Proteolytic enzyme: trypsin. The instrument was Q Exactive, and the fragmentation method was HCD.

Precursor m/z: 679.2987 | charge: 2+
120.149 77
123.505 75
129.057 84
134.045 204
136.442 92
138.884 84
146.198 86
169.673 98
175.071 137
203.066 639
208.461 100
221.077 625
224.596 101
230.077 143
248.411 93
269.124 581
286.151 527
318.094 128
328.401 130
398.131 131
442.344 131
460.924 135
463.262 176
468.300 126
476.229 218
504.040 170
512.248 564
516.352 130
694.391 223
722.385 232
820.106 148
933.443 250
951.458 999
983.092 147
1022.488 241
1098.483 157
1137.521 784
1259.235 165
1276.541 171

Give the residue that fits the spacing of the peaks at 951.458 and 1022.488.
Here the gap is 71.030, a match for alanine (A) with its residue mass of 71.037.

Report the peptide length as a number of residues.
Number of residues: 13.

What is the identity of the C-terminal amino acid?
Aspartate (D)

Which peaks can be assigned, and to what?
{"y1 +D": 134.045, "y2 +S": 221.077, "b2 +ER": 286.151, "b4 +PE": 512.248, "b6 +PL": 722.385, "b9 +GGD": 951.458, "b9²⁺": 476.229, "b10 +A": 1022.488, "b11 +D": 1137.521, "y2-H2O": 203.066, "y3-H2O": 318.094, "b2-NH3": 269.124, "b9-H2O": 933.443, "a6": 694.391, "int(GGD)": 230.077}

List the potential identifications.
{"ERPEPLGGDADSD": "confident, 99%"}